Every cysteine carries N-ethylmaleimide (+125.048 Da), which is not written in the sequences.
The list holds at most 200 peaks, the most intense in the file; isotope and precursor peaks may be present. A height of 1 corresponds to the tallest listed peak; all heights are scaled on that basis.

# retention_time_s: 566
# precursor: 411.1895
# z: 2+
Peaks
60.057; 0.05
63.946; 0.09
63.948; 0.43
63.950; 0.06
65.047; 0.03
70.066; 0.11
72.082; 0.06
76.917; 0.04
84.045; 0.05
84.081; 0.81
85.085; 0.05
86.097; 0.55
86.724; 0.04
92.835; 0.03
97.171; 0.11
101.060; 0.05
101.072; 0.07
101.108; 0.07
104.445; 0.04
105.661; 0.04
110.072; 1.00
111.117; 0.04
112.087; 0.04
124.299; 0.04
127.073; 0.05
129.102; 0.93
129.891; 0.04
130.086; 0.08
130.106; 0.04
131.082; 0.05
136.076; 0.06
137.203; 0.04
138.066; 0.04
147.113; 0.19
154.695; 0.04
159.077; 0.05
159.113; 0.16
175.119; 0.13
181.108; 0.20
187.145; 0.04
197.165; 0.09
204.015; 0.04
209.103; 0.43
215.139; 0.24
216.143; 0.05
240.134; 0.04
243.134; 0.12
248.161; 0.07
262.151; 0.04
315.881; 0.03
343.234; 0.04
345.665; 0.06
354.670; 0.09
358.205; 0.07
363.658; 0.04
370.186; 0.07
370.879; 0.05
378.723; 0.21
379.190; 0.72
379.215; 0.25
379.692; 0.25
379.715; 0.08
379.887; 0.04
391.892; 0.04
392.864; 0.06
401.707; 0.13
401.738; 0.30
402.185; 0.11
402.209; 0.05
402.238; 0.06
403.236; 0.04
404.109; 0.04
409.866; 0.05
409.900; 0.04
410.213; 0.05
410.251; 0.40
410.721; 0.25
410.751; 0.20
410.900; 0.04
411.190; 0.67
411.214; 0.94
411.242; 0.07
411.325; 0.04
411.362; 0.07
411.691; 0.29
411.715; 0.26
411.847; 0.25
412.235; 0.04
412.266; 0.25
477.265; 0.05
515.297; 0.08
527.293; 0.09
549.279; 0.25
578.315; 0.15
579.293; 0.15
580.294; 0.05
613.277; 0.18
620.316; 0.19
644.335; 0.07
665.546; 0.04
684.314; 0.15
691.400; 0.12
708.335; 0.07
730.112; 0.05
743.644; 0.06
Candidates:
1. HAMGYSR	good
Molecular formula: C34H52N12O10S
Calculated mass: 820.3650 Da
Explained intensity: 19%
Source protein: Zinc finger CCHC domain-containing protein 8 homolog (CG4622, Q2PE14)
Position in protein: 243-249
Organism: Drosophila melanogaster
Stretches of unproven order: M3-Y5
Peak labels:
| m/z | ion |
|---|---|
| 110.072 | imm H |
| 112.087 | imm R-NH3 |
| 136.076 | imm Y |
| 175.119 | y1 |
| 181.108 | a2 |
| 209.103 | b2 |
| 262.151 | y2 |
| 402.185 | p-H2O++ |
| 411.190 | p++ |
| 613.277 | y5 |
| 684.314 | y6 |

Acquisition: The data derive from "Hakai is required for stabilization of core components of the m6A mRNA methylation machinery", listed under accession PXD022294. Organism(s): Drosophila melanogaster. Experimental condition: strain: S2R+; material: cells; genotype: control knockdown (lacZ dsRNA). Enzyme used for proteolysis: trypsin. Acquisition details: instrument Q Exactive Plus, fragmentation HCD.